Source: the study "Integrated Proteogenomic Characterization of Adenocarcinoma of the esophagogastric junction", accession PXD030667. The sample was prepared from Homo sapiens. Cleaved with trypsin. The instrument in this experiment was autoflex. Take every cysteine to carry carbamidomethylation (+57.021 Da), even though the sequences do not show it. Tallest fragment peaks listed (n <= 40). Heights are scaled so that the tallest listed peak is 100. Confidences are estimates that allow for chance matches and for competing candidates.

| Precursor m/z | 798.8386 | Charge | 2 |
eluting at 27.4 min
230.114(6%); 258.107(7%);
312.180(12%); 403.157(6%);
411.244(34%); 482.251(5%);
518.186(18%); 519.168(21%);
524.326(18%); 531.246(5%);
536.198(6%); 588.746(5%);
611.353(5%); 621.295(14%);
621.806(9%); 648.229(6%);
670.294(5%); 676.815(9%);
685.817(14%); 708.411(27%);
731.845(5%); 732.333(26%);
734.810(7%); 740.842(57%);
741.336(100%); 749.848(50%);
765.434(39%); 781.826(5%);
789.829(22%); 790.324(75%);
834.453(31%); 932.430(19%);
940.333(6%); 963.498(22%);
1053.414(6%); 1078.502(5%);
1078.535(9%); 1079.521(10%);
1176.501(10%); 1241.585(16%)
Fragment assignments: {"312.180": "y2 +HR", "411.244": "y3 +V", "524.326": "y4 +I", "611.353": "y5 +S", "708.411": "y6 +P", "765.434": "y7 +G", "932.430": "y8 +S[Phospho]", "531.246": "y9 2+ +E", "1176.501": "y10 +D", "588.746": "y10 2+", "670.294": "y11 2+ +Y", "734.810": "y12 2+ +E", "258.107": "b2 +QE", "536.198": "b4 +YD", "834.453": "y8-H3PO4", "963.498": "y9-H3PO4", "482.251": "y9-H3PO4 2+", "1078.535": "y10-H3PO4", "1241.585": "y11-H3PO4", "621.295": "y11-H3PO4 2+", "685.817": "y12-H3PO4 2+", "403.157": "b3-H2O", "518.186": "b4-H2O", "519.168": "b4-NH3", "230.114": "a2", "749.848": "precursor-H3PO4 2+", "789.829": "precursor-H2O 2+", "790.324": "precursor-NH3 2+"}
Sequences that fit:
- QEYDES[Phospho]GPSIVHR | 99%
Modifications: phosphorylation on S6 | Formula: C64H98N19O27P | Calculated mass: 1595.6617 Da | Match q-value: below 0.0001 | Measured neutral mass: 1595.663 Da | Order not shown by the fragments: H12-R13